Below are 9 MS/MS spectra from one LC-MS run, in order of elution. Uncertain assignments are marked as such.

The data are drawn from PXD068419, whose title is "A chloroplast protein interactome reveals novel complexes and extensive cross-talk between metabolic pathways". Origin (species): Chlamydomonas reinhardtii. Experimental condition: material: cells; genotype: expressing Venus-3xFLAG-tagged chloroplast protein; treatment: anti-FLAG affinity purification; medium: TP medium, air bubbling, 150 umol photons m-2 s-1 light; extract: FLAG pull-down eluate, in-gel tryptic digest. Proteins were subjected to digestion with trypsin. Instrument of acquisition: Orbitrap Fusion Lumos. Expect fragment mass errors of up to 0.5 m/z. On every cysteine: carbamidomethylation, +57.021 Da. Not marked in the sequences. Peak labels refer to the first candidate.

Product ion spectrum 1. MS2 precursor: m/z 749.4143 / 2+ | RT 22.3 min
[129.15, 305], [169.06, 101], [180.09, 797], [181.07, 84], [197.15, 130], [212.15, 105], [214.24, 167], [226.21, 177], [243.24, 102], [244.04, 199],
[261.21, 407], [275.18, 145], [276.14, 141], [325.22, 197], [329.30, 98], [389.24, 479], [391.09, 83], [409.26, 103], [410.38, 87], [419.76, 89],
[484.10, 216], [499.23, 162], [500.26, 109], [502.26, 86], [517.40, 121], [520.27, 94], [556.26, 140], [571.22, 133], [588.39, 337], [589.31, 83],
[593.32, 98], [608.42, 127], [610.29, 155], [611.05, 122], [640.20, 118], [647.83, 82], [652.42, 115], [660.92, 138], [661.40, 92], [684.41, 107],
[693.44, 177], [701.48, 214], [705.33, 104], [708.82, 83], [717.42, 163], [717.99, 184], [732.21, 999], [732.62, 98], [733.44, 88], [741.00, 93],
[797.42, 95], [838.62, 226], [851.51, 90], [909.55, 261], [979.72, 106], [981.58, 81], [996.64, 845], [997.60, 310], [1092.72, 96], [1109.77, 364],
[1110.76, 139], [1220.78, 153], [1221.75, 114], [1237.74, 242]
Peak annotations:
m/z 129.15: y1-H2O
m/z 243.24: b2-H2O
m/z 261.21: b2
m/z 275.18: y2
m/z 389.24: b3 or y3
m/z 419.76: y7++
m/z 502.26: b4
m/z 517.40: y4
m/z 588.39: y5
m/z 589.31: b5
m/z 701.48: y6
m/z 797.42: b7
m/z 838.62: y7
m/z 909.55: y8
m/z 981.58: b9
m/z 996.64: y9
m/z 997.60: y9 13C
m/z 1109.77: y10
m/z 1110.76: y10 13C
m/z 1237.74: y11
Leading candidate: IM[+15.9949]QISAHLAQNKK
Conf.: very strong, 99%

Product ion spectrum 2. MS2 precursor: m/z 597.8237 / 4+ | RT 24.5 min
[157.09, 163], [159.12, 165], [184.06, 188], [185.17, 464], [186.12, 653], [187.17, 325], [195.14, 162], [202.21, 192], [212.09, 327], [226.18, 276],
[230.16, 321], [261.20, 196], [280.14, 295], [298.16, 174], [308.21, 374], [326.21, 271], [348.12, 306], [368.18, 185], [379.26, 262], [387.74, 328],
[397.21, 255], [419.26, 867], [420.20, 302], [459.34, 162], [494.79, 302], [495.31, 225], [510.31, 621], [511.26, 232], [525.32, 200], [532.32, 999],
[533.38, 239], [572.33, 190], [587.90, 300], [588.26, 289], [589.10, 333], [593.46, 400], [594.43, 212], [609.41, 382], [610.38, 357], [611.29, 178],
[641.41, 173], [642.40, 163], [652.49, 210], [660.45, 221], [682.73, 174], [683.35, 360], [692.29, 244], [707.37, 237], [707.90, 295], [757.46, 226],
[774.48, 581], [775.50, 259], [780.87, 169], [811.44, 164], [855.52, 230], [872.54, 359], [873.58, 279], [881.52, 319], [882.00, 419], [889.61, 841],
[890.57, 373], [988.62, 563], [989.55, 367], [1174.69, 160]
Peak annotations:
m/z 202.21: a2
m/z 212.09: b2-H2O
m/z 230.16: b2
m/z 261.20: y2
m/z 326.21: b3-NH3
m/z 348.12: y3
m/z 387.74: y7++
m/z 397.21: b4-NH3
m/z 419.26: y4
m/z 420.20: y4 13C
m/z 494.79: y9++
m/z 510.31: b5-H2O
m/z 532.32: y5
m/z 533.38: y5 13C
m/z 587.90: y11++
m/z 593.46: precursor-H2O++++
m/z 609.41: b6-H2O
m/z 652.49: y12++
m/z 660.45: y6
m/z 682.73: y19+++
m/z 707.37: y13-H2O++
m/z 757.46: y7-NH3
m/z 774.48: y7
m/z 775.50: y7 13C
m/z 780.87: y14++
m/z 811.44: b8-H2O
m/z 881.52: y16++
m/z 889.61: y8
m/z 890.57: y8 13C
m/z 988.62: y9
m/z 989.55: y9 13C
m/z 1174.69: y11
Leading candidate: QTIANVTTKQESVVDNKLASNK
Conf.: very strong, 99%

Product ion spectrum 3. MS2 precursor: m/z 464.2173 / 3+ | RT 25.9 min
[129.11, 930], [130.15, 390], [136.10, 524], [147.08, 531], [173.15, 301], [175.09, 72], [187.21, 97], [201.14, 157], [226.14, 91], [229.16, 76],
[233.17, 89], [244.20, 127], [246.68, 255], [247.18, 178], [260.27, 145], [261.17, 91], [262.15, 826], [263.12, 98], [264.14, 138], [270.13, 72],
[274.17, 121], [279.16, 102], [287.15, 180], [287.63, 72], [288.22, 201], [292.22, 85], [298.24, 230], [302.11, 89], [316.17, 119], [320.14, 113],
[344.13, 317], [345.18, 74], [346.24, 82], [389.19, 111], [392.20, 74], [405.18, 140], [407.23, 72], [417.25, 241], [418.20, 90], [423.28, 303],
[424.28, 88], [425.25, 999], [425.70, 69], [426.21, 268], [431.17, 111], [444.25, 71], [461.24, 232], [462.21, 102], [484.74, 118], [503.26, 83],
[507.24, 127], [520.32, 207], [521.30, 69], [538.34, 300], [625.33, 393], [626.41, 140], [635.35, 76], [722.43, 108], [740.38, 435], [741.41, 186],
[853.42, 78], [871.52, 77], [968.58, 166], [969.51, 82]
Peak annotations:
m/z 129.11: y1-H2O
m/z 136.10: Y immonium
m/z 147.08: y1
m/z 244.20: y2-H2O
m/z 260.27: b2
m/z 262.15: y2
m/z 405.18: b3-H2O
m/z 407.23: y3-H2O
m/z 423.28: b3
m/z 424.28: b3 13C
m/z 425.25: y3
m/z 484.74: y8++
m/z 503.26: b4-NH3
m/z 520.32: b4
m/z 538.34: y4
m/z 625.33: y5
m/z 626.41: y5 13C
m/z 740.38: y6
m/z 741.41: y6 13C
m/z 853.42: b7
m/z 871.52: y7
m/z 968.58: y8
m/z 969.51: y8 13C
Leading candidate: MKYPMDSIYDK
Conf.: very strong, 99%

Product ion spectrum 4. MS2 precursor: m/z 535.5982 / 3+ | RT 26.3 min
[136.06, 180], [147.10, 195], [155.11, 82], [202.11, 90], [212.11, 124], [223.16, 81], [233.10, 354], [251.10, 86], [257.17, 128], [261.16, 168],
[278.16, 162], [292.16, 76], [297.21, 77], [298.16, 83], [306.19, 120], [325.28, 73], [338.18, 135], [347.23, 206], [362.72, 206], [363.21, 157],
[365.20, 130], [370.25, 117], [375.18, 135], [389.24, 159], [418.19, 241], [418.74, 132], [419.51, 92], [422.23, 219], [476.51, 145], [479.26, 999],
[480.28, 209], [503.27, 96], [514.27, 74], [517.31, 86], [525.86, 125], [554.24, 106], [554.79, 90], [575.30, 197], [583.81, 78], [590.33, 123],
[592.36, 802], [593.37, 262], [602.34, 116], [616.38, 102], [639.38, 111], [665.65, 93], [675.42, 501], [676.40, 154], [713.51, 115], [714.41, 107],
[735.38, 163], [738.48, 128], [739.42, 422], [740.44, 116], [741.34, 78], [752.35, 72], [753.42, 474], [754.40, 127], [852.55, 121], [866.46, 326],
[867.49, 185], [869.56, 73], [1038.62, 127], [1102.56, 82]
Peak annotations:
m/z 136.06: Y immonium
m/z 147.10: y1
m/z 212.11: b3
m/z 261.16: y2-NH3
m/z 278.16: y2
m/z 347.23: y3-H2O or a4
m/z 365.20: y3
m/z 370.25: y7++
m/z 375.18: b4
m/z 422.23: y4
m/z 479.26: y5
m/z 480.28: y5 13C
m/z 503.27: b5
m/z 554.79: b10-H2O++
m/z 575.30: y6-NH3
m/z 590.33: b6
m/z 592.36: y6
m/z 593.37: y6 13C
m/z 735.38: b7-H2O
m/z 739.42: y7
m/z 740.44: y7 13C
m/z 753.42: b7
m/z 754.40: b7 13C
m/z 852.55: y8
m/z 866.46: b8
m/z 867.49: b8 13C
m/z 1102.56: y10
Leading candidate: GGPYKSYIM[+15.9949]LGGSMK
Conf.: very strong, 99%

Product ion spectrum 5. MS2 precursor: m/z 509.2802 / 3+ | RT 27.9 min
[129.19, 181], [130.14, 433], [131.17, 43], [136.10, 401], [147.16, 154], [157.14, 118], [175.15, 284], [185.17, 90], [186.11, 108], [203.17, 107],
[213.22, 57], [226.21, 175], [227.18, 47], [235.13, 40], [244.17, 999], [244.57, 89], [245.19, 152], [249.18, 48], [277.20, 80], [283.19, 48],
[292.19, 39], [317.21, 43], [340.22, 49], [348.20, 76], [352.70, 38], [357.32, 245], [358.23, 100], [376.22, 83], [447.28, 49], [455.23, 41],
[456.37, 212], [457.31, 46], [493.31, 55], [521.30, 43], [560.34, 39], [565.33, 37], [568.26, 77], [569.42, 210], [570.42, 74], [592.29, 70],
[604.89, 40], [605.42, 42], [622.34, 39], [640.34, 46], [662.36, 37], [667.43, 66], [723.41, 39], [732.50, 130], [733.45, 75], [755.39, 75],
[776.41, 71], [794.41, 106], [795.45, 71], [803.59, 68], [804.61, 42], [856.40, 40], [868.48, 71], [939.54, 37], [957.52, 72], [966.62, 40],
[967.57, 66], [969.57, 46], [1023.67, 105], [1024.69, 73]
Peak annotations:
m/z 129.19: y1-H2O
m/z 130.14: y1-NH3
m/z 136.10: Y immonium
m/z 147.16: y1
m/z 175.15: a2
m/z 185.17: b2-H2O
m/z 186.11: b2-NH3
m/z 203.17: b2
m/z 226.21: y2-H2O
m/z 244.17: y2
m/z 340.22: y3-NH3
m/z 357.32: y3
m/z 456.37: y4
m/z 457.31: y4 13C
m/z 560.34: b6
m/z 569.42: y5
m/z 570.42: y5 13C
m/z 604.89: y11++
m/z 662.36: y12++
m/z 723.41: b7
m/z 732.50: y6
m/z 733.45: y6 13C
m/z 776.41: b8-H2O
m/z 794.41: b8
m/z 803.59: y7
m/z 804.61: y7 13C
m/z 957.52: b9
m/z 966.62: y8
m/z 1023.67: y9
m/z 1024.69: y9 13C
Leading candidate: TTDGKGYAYLVLPK
Conf.: very strong, 99%

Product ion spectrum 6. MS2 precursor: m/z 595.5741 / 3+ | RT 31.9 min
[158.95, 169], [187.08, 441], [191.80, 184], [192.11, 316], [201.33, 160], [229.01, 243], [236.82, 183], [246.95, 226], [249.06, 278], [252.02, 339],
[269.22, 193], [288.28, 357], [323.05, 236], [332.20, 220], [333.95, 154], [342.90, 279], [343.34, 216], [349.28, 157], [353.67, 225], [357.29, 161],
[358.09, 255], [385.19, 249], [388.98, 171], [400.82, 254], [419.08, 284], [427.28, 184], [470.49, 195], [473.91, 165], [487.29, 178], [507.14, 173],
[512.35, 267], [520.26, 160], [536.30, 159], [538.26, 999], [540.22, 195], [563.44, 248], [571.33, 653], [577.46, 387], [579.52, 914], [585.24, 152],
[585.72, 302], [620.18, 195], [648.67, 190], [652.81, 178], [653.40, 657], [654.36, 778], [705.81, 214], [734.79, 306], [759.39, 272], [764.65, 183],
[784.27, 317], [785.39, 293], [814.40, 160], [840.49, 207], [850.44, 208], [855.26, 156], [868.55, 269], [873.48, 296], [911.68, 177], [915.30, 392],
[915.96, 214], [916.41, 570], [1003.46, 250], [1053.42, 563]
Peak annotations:
m/z 158.95: W immonium
m/z 520.26: b4-H2O or y4-H2O
m/z 538.26: y4 or b4
m/z 653.40: y5
m/z 784.27: y6
m/z 915.30: y7
Leading candidate: YTSWM[+15.9949]NAMMDSFER
Conf.: moderate, 75%
Competing matches: YTSWMNAM[+15.9949]MDSFER (very weak, 10%)
The site of the modification is ambiguous.

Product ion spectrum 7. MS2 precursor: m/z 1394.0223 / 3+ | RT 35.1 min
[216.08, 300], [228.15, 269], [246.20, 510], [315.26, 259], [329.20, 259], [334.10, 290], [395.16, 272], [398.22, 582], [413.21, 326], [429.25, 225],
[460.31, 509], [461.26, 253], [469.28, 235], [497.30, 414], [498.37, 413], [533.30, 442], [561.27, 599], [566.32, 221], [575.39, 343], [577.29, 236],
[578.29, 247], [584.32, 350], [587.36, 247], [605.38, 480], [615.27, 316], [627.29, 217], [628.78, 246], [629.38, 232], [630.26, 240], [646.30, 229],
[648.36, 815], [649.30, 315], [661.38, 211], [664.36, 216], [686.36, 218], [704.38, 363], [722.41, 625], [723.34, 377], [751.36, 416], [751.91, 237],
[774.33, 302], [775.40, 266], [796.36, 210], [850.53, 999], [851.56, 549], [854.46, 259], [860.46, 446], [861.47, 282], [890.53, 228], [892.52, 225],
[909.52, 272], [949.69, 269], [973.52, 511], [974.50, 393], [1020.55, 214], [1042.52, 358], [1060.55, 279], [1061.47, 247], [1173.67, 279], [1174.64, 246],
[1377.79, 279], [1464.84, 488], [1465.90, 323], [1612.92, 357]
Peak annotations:
m/z 228.15: y2-H2O
m/z 246.20: y2
m/z 315.26: b3
m/z 460.31: y4
m/z 561.27: b5
m/z 575.39: y5
m/z 587.36: b11++
m/z 630.26: b6-H2O
m/z 648.36: b6
m/z 649.30: b6 13C
m/z 722.41: y6
m/z 723.34: y6 13C
m/z 751.36: b14++
m/z 850.53: y7
m/z 851.56: y7 13C
m/z 860.46: b8
m/z 861.47: b8 13C
m/z 949.69: y8
m/z 973.52: b9
m/z 974.50: b9 13C
m/z 1020.55: y9
m/z 1042.52: b10-H2O
m/z 1060.55: b10
m/z 1173.67: b11
m/z 1174.64: b11 13C
m/z 1377.79: y13
m/z 1464.84: y14
m/z 1465.90: y14 13C
Leading candidate: KADM[+15.9949]VSPDLSLTNLESTFTNLM[+15.9949]QFSGGENAVKFDTIVK
Conf.: strong, 90%

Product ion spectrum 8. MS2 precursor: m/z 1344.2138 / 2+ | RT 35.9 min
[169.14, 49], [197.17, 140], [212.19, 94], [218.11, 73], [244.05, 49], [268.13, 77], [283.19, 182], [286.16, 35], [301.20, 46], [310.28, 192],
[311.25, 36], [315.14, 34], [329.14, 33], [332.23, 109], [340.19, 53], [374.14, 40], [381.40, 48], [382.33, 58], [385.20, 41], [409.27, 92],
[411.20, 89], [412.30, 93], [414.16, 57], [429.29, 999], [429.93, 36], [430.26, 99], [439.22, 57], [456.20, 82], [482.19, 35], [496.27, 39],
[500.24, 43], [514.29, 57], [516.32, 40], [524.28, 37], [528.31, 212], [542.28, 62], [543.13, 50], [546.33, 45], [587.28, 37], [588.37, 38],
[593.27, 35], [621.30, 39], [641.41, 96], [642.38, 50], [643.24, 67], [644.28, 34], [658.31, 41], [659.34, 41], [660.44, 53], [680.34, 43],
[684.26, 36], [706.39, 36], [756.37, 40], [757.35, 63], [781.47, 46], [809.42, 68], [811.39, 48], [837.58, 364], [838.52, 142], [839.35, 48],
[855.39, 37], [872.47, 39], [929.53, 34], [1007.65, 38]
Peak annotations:
m/z 197.17: b2-H2O
m/z 218.11: y2
m/z 268.13: b3-H2O
m/z 286.16: b3
m/z 315.14: y3-NH3
m/z 332.23: y3
m/z 411.20: y4-H2O
m/z 412.30: y4-NH3
m/z 429.29: y4
m/z 456.20: b5-H2O
m/z 528.31: y5
m/z 641.41: y6
m/z 659.34: b7
m/z 756.37: b8-NH3
m/z 837.58: y8
m/z 838.52: y8 13C
m/z 855.39: b9-NH3
m/z 872.47: b9
m/z 929.53: b10
m/z 1007.65: y10
Leading candidate: ITAMGANNVGINEFTFGIPVLVPNAK
Conf.: strong, 90%

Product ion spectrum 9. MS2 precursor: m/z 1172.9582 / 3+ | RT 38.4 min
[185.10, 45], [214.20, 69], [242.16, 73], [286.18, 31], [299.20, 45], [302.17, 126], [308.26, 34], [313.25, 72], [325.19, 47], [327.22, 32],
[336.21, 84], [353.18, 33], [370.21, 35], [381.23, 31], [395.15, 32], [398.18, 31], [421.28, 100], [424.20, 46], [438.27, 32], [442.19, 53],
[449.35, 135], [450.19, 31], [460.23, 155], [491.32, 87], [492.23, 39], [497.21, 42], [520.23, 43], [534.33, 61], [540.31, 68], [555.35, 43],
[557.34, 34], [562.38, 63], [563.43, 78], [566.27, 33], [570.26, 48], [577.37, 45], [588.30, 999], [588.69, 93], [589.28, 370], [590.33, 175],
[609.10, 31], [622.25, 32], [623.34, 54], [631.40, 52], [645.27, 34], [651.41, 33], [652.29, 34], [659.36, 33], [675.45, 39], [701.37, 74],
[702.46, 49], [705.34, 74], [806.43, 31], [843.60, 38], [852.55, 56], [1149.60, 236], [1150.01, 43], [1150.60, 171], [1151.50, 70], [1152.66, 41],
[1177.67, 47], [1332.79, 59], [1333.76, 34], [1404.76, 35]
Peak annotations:
m/z 308.26: a3
m/z 336.21: b3
m/z 421.28: a4
m/z 449.35: b4
m/z 450.19: b4 13C
m/z 460.23: b9++
m/z 491.32: y4
m/z 492.23: y4 13C
m/z 520.23: b5
m/z 570.26: y5-H2O
m/z 577.37: b6
m/z 588.30: y5
m/z 701.37: y6
m/z 705.34: b7
m/z 806.43: b8
m/z 1149.60: y10
m/z 1332.79: b13
m/z 1404.76: y13
Leading candidate: TSM[+15.9949]IAGQTLQTLALQGGVVNLAAIPGFFLPPSCK
Conf.: strong, 90%